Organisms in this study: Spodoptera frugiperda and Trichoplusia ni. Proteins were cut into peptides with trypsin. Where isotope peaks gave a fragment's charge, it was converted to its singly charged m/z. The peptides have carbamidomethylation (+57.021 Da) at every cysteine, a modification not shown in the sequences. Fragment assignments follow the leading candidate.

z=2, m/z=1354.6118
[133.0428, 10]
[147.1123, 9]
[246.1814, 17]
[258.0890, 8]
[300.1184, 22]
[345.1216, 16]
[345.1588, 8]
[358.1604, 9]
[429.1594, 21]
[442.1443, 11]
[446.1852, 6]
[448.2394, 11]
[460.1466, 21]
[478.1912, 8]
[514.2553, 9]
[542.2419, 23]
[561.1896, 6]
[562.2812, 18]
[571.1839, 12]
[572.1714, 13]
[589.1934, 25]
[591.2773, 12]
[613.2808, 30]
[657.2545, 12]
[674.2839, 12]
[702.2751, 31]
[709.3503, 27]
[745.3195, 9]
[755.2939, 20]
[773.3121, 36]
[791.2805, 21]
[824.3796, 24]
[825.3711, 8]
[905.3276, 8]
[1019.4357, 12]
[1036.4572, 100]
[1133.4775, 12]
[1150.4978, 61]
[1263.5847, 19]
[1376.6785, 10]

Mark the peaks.
147.1123 [y1 +K], 246.1814 [y2 +V], 448.2394 [y4 +SD], 562.2812 [y5 +N], 709.3503 [y6 +F], 824.3796 [y7 +D], 1036.4572 [y9 +PD], 1150.4978 [y10 +N], 1263.5847 [y11 +I], 1376.6785 [y12 +L], 258.0890 [b2 +CP], 345.1216 [b3 +S], 460.1466 [b4 +D], 589.1934 [b5 +E], 702.2751 [b6 +L], 773.3121 [b7 +A], 1019.4357 [y9-NH3], 1133.4775 [y10-NH3], 571.1839 [b5-H2O], 755.2939 [b7-H2O], 133.0428 [a1], 674.2839 [a6], 745.3195 [a7], 300.1184 [internal-PSD], 345.1588 [internal-CAL], 358.1604 [internal-DEL], 429.1594 [internal-PSDE], 542.2419 [internal-PSDEL], 613.2808 [internal-PSDELA]

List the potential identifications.
1) CPSDELAITNCALINPDDFNSDVK (confidence 0.99)

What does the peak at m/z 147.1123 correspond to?
The identity of the m/z 147.1123 peak is y1: the last residue (K), charge 1+.

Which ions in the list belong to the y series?
y1, y2, y4, y5, y6, y7, y9, y10, y11 and y12.

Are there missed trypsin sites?
No.

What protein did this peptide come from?
Vesicle-fusing ATPase (SFRICE_003131, A0A2H1VZQ1, Spodoptera frugiperda), residues 11 to 34; number of other genes with the same peptide: 2.